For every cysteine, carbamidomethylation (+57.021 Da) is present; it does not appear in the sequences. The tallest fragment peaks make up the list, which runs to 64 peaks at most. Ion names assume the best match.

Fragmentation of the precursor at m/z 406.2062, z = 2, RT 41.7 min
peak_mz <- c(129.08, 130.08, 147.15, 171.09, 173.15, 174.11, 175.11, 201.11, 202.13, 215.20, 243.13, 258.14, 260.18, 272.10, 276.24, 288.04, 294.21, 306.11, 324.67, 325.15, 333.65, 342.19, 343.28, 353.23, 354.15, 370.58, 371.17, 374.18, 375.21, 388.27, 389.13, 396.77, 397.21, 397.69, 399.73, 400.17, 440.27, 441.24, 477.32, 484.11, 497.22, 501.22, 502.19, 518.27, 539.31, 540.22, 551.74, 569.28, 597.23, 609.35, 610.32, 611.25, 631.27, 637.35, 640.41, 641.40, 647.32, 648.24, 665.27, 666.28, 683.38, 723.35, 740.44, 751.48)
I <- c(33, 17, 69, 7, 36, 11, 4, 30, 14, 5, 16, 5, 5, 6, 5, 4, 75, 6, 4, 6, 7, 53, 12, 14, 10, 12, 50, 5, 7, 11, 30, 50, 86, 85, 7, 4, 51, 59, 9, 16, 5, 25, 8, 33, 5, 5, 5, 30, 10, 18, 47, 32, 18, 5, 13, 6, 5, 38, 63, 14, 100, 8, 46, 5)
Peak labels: {"129.08": "b2", "147.15": "y1", "215.20": "a3", "243.13": "b3", "276.24": "y2-H2O", "294.21": "y2", "342.19": "y5(2+)", "353.23": "b4-H2O", "371.17": "b4", "397.21": "precursor-H2O(2+)", "441.24": "y3", "501.22": "b5-NH3", "502.19": "b5-NH3 iso1", "518.27": "b5", "569.28": "y4", "637.35": "a6", "647.32": "b6-H2O", "665.27": "b6", "666.28": "b6 iso1", "683.38": "y5", "723.35": "y6-NH3", "740.44": "y6"}
Suggested sequence: AGNQFFK
ID confidence: 99%
Alternative assignments: none in contention
Chemical formula: C38H54N10O10; Intensity explained: 54%; Cleavages seen: 6 of 6; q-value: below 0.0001; From protein: ABC transporter domain-containing protein (AB1Y20_013293, A0AB34IN09); Protein positions: 137-143; Species: Prymnesium parvum; Measured neutral mass: 810.398 Da; Residues whose order the peaks leave open: none

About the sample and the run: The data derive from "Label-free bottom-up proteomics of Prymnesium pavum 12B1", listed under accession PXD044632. Sampled organism(s): Prymnesium parvum. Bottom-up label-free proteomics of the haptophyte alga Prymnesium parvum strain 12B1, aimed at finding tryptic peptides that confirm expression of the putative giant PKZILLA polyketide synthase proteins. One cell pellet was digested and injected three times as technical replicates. Sample details: strain: 12B1; material: lyophilized cell pellet; extract: tryptic peptides (urea/SDS lysate). Proteins were subjected to digestion with trypsin. Run on Orbitrap Fusion, fragmented with CID. Fragment tolerance: 0.5 m/z.